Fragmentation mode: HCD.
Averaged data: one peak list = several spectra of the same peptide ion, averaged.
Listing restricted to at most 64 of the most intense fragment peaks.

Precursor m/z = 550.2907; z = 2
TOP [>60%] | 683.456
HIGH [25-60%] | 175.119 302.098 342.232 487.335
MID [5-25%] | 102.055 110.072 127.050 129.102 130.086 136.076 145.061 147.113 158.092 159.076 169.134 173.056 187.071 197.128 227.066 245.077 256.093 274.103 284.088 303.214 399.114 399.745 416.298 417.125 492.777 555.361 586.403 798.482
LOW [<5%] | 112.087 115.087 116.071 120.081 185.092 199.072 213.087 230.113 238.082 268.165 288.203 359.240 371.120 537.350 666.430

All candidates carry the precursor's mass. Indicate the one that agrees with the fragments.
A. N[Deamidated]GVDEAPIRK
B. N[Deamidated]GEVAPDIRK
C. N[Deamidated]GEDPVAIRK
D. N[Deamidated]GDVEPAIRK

C, peptide N[Deamidated]GEDPVAIRK.

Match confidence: 0.99
Interpreted peaks:
y1+: 147.113
y2+: 303.214
y3+: 416.298
y4+: 487.335
y5+: 586.403
y6+: 683.456
y6++: 342.232
y7+: 798.482
y7++: 399.745
y9++: 492.777
b2+: 173.056
b3+: 302.098
b4+: 417.125
y1-H2O+: 129.102
y1-NH3+: 130.086
y6-NH3+: 666.430
b3-H2O+: 284.088
b4-H2O+: 399.114
a2+: 145.061
a3+: 274.103
int(GE-CO): 159.076
int(PV-CO): 169.134
int(DP-CO): 185.092
int(GE): 187.071
int(PV): 197.128
int(DP): 213.087
int(ED-H2O): 227.066
int(ED): 245.077
int(PVA): 268.165
int(PVAIR): 537.350
E immonium: 102.055
R-NH3 immonium: 112.087